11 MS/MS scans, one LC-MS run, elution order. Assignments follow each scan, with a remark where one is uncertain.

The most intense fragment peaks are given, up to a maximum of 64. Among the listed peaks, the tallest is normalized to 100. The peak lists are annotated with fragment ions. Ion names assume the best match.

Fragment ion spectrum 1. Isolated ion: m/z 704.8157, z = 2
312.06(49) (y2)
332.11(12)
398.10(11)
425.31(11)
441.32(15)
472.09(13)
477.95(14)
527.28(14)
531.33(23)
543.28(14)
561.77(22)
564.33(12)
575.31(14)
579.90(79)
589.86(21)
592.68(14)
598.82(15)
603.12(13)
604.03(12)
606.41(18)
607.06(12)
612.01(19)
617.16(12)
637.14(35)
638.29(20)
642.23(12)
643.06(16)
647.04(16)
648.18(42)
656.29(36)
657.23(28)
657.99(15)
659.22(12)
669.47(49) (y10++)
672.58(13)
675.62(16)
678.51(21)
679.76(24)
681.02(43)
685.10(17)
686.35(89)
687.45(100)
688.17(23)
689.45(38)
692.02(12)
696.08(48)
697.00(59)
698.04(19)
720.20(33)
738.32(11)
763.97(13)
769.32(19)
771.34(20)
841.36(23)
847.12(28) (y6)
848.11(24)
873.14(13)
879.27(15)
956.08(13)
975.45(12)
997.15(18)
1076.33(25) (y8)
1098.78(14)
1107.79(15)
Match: ANFNDKYDEHR - 0.55
Measured neutral mass: 1407.617 Da

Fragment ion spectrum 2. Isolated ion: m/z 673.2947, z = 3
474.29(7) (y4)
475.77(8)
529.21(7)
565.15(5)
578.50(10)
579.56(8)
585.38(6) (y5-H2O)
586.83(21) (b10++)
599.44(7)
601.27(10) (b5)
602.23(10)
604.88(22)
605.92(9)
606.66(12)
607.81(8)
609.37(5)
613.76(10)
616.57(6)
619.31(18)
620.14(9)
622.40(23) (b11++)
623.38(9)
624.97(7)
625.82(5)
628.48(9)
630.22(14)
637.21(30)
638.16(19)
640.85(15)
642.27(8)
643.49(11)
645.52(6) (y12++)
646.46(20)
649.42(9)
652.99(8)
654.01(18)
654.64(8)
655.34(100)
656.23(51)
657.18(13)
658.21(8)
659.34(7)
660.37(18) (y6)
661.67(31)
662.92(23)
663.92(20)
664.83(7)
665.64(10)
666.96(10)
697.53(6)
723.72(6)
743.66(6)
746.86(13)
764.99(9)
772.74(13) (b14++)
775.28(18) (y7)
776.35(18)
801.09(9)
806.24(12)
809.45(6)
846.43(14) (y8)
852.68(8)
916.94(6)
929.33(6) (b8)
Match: GEREEQEANEADGEGEIR - 0.90
Error: +0.1 ppm
Bond coverage: 7 of 17
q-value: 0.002
Measured neutral mass: 2016.862 Da

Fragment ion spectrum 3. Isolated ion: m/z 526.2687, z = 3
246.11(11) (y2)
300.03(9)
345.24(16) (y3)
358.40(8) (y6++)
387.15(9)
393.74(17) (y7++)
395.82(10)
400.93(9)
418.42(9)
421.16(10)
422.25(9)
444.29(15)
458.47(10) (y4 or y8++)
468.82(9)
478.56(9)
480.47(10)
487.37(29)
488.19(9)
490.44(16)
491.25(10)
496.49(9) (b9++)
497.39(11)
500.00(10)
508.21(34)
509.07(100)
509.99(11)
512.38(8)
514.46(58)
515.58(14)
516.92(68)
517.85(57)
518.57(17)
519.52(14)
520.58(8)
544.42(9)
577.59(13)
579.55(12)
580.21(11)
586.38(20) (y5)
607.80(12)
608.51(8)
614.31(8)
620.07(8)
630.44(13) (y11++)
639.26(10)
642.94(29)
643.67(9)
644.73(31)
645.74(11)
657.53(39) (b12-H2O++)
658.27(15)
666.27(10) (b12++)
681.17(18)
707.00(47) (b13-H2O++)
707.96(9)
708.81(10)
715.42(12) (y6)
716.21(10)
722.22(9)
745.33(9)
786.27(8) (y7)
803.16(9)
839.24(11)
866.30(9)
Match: EGMTKDEAEQLVVK - 0.95
Error: +1.8 ppm
Bond coverage: 6 of 13
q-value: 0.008
Measured neutral mass: 1575.784 Da

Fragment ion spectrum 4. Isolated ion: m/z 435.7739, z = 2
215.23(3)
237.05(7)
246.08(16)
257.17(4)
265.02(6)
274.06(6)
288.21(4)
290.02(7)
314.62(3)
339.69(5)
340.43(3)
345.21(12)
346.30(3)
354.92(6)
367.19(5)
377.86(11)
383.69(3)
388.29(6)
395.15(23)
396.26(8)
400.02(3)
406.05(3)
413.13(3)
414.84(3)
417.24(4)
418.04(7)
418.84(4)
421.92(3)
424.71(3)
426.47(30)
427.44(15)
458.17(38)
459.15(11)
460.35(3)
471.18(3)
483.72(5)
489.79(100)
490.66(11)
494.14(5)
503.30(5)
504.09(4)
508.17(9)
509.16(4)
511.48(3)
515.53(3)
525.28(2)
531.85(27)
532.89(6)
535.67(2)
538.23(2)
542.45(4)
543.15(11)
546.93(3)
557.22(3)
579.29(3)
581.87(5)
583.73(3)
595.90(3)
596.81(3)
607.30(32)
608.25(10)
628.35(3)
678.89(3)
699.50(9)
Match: unidentified
Measured neutral mass: 869.533 Da

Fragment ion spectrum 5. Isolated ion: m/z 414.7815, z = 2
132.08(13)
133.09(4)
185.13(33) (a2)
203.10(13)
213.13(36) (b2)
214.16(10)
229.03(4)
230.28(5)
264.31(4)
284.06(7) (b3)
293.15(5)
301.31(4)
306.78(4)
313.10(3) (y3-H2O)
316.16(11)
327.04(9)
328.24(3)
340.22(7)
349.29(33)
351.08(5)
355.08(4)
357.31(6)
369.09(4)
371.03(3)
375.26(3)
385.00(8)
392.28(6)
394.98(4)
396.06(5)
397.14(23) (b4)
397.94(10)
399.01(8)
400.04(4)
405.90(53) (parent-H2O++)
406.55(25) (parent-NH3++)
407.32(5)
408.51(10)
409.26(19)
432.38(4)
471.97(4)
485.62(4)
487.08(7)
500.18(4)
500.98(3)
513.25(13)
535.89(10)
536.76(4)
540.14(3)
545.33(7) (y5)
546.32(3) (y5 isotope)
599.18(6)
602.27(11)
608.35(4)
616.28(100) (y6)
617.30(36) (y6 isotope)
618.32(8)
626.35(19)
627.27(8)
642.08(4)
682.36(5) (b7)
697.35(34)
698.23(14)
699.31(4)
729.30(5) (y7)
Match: VLALTLAK - 0.60
Measured neutral mass: 827.548 Da

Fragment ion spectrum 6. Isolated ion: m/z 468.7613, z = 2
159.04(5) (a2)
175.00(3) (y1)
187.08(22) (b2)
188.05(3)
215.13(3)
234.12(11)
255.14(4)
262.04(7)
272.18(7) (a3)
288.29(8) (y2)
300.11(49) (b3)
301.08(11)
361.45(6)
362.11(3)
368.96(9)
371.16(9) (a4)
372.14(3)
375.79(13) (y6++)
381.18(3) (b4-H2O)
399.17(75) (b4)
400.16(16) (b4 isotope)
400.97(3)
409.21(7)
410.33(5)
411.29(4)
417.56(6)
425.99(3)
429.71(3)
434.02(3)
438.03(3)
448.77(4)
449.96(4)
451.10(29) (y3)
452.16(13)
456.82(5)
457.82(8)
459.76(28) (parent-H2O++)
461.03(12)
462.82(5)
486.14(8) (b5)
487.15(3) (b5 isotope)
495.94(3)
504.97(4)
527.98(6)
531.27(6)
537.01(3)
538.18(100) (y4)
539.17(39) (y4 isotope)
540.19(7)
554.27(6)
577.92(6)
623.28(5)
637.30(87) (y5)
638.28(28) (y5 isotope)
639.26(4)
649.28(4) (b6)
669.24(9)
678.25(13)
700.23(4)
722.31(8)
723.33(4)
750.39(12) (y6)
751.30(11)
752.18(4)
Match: DALVSYLR - 0.98
Error: +0.4 ppm
Bond coverage: 6 of 7
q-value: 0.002
Measured neutral mass: 935.508 Da

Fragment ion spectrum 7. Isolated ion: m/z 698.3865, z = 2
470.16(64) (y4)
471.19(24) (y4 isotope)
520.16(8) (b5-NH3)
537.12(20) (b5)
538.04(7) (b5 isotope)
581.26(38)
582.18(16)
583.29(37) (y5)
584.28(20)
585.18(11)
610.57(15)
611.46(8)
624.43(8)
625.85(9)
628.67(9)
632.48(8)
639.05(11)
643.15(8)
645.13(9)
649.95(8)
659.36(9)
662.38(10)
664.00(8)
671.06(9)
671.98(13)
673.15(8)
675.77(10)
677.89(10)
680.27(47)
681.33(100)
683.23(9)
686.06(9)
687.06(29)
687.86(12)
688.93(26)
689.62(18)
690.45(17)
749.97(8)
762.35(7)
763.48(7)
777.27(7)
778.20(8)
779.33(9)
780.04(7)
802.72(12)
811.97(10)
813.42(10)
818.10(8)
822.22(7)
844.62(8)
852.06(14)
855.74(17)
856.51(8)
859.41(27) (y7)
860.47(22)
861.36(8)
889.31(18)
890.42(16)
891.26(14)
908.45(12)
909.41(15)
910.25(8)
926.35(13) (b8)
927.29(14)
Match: ASTNYYILPVVR - 0.50
Measured neutral mass: 1394.758 Da

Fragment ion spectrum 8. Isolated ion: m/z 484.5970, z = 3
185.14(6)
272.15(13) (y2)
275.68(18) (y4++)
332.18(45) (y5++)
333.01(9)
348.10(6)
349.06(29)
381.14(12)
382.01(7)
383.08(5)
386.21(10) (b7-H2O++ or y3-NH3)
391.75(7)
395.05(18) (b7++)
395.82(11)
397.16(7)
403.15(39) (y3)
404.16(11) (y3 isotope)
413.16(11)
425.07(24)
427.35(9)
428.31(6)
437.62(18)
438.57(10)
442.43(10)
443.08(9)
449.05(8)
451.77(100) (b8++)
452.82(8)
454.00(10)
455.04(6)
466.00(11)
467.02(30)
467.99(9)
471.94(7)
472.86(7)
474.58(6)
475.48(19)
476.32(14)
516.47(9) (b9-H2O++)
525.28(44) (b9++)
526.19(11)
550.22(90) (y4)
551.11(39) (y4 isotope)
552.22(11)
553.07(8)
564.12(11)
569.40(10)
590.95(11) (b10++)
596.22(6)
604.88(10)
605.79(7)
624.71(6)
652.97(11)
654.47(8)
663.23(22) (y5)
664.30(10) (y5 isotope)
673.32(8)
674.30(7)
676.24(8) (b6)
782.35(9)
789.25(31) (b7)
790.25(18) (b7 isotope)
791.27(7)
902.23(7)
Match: TKLDMSIIFMPR - 0.85
Error: +1.1 ppm
Bond coverage: 5 of 11
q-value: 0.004
Measured neutral mass: 1450.769 Da

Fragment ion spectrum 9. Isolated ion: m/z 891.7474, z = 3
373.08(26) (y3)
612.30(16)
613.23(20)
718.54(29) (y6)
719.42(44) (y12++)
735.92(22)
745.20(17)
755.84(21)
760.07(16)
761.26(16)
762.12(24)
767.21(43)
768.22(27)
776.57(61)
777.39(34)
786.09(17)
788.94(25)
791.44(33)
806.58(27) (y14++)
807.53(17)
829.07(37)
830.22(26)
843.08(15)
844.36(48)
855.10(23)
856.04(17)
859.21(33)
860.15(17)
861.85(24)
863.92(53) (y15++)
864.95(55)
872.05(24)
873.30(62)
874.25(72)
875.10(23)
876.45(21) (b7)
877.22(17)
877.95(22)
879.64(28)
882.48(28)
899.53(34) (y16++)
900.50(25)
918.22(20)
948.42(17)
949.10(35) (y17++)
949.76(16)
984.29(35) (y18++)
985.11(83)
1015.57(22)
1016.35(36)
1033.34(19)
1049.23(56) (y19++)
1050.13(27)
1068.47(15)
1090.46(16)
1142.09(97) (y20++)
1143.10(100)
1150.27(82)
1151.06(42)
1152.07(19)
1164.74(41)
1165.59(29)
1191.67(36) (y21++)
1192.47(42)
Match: QYVWEAVADSSSYAIREETDPEK - 0.99
Error: -1.4 ppm
Bond coverage: 11 of 22
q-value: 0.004
Measured neutral mass: 2672.220 Da

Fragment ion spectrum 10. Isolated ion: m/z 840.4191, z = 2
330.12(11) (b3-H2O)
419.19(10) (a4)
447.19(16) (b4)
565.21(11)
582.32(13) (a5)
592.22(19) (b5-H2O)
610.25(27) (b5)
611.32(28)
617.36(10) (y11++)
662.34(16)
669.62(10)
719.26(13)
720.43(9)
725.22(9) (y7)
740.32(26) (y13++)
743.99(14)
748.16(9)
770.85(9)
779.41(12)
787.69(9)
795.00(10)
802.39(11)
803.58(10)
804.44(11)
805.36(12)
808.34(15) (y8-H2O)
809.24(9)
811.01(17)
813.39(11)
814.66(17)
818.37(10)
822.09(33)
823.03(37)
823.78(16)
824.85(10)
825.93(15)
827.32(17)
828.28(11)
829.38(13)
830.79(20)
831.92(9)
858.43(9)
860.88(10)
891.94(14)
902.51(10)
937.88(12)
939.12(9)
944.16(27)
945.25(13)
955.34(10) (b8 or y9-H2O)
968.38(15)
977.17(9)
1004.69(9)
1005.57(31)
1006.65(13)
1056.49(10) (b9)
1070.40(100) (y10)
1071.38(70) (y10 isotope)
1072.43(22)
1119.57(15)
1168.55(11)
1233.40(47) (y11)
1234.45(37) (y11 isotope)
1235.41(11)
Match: VTFVYPFTTAFGDSK - 0.80
Measured neutral mass: 1678.824 Da

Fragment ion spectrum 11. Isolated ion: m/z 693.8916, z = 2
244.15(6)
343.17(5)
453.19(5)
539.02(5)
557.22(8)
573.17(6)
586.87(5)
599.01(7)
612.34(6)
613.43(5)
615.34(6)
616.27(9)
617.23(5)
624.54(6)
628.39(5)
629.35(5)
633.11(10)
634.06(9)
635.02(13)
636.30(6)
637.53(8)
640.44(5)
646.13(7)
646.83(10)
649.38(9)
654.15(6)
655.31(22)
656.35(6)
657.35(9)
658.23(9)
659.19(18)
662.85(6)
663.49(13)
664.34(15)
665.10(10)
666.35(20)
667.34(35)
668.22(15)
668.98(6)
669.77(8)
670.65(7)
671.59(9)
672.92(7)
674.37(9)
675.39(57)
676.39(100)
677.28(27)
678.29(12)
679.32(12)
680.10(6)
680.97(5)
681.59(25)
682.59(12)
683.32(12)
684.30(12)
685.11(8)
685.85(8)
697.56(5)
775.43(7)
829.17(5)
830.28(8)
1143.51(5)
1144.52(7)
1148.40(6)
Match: unidentified
Measured neutral mass: 1385.769 Da

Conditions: Digestion of the proteins employed trypsin. The method of fragmentation was CID. Fragment tolerance: 0.5 m/z.